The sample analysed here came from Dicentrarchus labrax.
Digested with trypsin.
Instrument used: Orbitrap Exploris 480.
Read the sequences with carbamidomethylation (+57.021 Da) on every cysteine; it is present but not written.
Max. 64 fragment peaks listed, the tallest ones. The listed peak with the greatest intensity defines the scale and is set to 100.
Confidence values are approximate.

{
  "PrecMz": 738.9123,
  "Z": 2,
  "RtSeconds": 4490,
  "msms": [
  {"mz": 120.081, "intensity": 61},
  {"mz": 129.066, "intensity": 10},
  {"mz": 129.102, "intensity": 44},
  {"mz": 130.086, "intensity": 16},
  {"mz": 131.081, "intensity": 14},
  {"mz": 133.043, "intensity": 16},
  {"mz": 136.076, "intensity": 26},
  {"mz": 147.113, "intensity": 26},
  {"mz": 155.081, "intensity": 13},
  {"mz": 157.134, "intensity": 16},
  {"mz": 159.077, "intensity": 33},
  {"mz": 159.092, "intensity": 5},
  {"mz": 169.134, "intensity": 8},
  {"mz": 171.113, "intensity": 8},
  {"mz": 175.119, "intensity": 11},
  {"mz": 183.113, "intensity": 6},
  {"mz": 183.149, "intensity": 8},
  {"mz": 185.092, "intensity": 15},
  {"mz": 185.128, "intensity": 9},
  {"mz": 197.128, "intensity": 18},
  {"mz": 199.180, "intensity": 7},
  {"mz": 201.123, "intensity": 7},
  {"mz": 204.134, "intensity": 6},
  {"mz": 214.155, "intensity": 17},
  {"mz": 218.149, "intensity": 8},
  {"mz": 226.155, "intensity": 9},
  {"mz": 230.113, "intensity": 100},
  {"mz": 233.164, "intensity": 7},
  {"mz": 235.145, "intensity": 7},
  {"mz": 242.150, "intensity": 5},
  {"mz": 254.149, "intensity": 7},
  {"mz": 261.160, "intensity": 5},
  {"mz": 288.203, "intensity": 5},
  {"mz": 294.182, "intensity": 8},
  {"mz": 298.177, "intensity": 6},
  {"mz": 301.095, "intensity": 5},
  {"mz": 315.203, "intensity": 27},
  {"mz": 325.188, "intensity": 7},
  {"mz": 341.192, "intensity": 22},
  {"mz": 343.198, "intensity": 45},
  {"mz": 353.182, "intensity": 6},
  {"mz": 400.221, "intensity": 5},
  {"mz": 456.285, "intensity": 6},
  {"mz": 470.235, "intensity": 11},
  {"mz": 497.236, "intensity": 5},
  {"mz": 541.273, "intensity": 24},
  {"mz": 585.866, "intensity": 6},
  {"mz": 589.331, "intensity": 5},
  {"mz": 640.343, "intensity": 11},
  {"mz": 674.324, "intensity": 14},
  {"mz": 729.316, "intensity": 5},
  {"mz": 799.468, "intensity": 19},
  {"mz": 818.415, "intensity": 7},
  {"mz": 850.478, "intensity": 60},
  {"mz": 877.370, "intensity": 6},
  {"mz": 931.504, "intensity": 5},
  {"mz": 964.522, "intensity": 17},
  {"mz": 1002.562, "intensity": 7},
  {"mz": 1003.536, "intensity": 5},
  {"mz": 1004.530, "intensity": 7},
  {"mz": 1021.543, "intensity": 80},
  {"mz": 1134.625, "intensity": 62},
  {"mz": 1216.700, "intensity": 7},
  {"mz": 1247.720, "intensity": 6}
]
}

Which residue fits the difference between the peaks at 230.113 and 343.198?
Gap: 113.085 | Match: leucine or isoleucine (L/I) | Residue mass: 113.084

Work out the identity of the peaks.
147.113 (y1+), 204.134 (y2+), 341.192 (y3+), 470.235 (y4+), 541.273 (y5+), 640.343 (y6+), 850.478 (y8+), 964.522 (y9+), 1021.543 (y10+), 1134.625 (y11+), 1247.720 (y12+), 159.077 (b2+), 230.113 (b3+), 343.198 (b4+), 456.285 (b5+), 129.102 (y1-H2O+), 130.086 (y1-NH3+), 1003.536 (y10-H2O+), 325.188 (b4-H2O+), 131.081 (a2+), 315.203 (a4+), 157.134 (internal AI-CO), 171.113 (internal LG), 185.128 (internal AI)

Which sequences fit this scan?
SAAILGNPLVAEHGK 0.99

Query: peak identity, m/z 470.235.
The peak at m/z 470.235 is y4+: the last 4 residues (EHGK), charge 1+.

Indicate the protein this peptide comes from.
Ba1 globin, like (hbba1, A0A8C4DPK7), residues 52 to 66.

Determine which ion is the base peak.
At m/z 230.113 the ion is b3+, which denotes the first 3 residues (SAA), charge 1+.

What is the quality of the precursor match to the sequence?
A theoretical m/z of 738.9121 puts the error at +0.3 ppm.